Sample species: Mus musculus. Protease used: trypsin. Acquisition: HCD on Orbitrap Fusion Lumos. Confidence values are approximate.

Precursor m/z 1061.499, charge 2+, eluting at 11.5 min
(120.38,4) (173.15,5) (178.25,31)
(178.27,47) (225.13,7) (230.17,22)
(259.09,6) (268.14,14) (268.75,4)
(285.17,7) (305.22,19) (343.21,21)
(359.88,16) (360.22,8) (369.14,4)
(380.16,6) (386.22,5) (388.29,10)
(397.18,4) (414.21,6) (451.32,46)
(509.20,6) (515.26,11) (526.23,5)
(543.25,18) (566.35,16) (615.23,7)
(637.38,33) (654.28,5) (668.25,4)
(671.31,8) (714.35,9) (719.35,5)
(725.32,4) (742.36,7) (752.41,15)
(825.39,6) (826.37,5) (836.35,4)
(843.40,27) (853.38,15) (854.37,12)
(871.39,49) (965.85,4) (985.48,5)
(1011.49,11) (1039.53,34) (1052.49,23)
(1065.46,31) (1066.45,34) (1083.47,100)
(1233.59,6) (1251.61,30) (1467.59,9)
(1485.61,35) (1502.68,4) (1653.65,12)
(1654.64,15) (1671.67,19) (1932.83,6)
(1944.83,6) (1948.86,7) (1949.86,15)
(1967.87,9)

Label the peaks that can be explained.
451.32 (y1 +K[TMTpro]), 566.35 (y2 +D), 637.38 (y3 +A), 752.41 (y4 +D), 1039.53 (y7 +GTE), 1251.61 (y9 +PD), 285.17 (b2 +QR), 414.21 (b3 +E), 543.25 (b4 +E), 671.31 (b5 +Q), 871.39 (b7 +AE), 1083.47 (b9 +PD), 1485.61 (b13), 1671.67 (b15 +AD), 836.35 (b15++), 1233.59 (y9-H2O), 268.14 (b2-NH3), 397.18 (b3-NH3), 526.23 (b4-NH3), 654.28 (b5-NH3), 725.32 (b6-NH3), 853.38 (b7-H2O), 854.37 (b7-NH3), 1065.46 (b9-H2O), 1066.45 (b9-NH3), 1467.59 (b13-H2O), 1653.65 (b15-H2O), 1654.64 (b15-NH3), 386.22 (a3), 515.26 (a4), 843.40 (a7), 1052.49 (prec-H2O++), 259.09 (internal EE), 615.23 (internal PDGTED), 305.22 (tag ion)

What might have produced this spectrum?
QREEQAEPDGTEDADK[TMTpro] (very strong)

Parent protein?
Myosin-6 (Myh6, Q02566), residues 369 to 384.

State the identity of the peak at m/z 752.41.
At m/z 752.41: y4, corresponding to the last 4 residues (DADK), charge 1+.

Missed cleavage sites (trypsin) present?
Yes, 1; the enzyme did not cut after R2.